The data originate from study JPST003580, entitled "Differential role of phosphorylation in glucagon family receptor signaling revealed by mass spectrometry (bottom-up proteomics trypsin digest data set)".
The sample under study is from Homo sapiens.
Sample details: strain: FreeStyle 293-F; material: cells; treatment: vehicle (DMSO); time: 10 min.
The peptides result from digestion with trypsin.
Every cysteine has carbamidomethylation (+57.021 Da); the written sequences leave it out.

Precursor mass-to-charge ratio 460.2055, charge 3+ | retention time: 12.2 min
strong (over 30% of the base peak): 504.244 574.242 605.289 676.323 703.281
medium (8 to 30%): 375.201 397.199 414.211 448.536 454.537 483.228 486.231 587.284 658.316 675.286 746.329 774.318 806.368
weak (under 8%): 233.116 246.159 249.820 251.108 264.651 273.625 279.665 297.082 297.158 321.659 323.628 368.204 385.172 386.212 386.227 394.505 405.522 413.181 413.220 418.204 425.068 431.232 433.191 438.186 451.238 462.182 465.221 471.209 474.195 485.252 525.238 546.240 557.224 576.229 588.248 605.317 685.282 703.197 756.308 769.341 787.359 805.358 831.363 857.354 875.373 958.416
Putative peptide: CTPAAAMADVSER
Est. probability: 40%
Precursor neutral mass: 1377.595 Da
Identified fragments: 605.289: y_5 | 676.323: y_6 | 703.281: b_7 | 774.318: b_8 | 587.284: y_5-H2O | 658.316: y_6-H2O | 685.282: b_7-H2O | 756.308: b_8-H2O | 746.329: a_8 | 454.537: precursor-NH3^3